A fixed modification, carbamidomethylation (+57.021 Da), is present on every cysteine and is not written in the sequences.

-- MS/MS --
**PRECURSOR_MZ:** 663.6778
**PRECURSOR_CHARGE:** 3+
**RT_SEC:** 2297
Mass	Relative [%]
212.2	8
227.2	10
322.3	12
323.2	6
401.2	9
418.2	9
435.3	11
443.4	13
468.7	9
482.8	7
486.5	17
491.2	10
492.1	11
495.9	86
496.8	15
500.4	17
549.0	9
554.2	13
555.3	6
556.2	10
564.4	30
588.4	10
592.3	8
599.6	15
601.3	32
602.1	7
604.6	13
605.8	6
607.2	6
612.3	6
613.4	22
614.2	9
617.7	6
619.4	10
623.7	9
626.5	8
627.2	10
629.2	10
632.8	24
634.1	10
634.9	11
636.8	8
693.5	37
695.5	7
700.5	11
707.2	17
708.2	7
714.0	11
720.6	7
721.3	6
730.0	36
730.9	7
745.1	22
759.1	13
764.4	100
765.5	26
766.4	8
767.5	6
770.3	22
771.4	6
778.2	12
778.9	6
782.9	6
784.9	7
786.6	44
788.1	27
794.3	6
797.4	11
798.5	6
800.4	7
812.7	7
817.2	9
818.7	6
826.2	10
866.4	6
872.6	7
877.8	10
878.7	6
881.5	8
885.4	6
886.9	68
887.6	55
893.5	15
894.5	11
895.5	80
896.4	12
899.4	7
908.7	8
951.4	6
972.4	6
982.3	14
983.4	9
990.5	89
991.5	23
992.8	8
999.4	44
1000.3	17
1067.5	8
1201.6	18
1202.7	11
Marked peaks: 322.3 y2 +FR; 435.3 y3 +L; 564.4 y4 +E; 693.5 y5 +E; 764.4 y6 +A; 893.5 y7 +E; 990.5 y8 +P; 495.9 y8++; 1201.6 y10 +PN; 601.3 y10++; 730.0 y12++ +KE; 786.6 y13++ +L; 895.5 y14++ +W(+31.99); 418.2 b3 +AKW(+31.99); 885.4 b7; 443.4 b7++; 999.4 b8 +N; 500.4 b8++; 549.0 b9++ +P; 613.4 b10++ +E; 972.4 y8-H2O; 401.2 b3-NH3; 770.3 b6-H2O; 491.2 b8-H2O++; 778.2 b13++ or y13-NH3++; 765.5 y6 iso1; 991.5 y8 iso1; 1000.3 b8 iso1; 1202.7 y10 iso1
First choice: AKW(+31.99)LKEPNPEAEELFR
ID confidence: 90%
Calculated mass: 1988.0003 Da; Intensity explained: 52%; Backbone bonds with an ion: 12 of 15; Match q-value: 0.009; Taxon: Mus musculus; Neutral mass: 1988.012 Da; Order not shown by the fragments: A1-K2, K5-E6, F15-R16

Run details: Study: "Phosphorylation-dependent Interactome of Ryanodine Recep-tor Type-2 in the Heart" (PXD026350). Taxonomy: Mus musculus. The sample: material: heart ventricle lysate. The peptides come from proteins digested with trypsin. Acquisition: CID on LTQ Orbitrap Discovery. Fragment masses are of low resolution, good to about 0.5 m/z.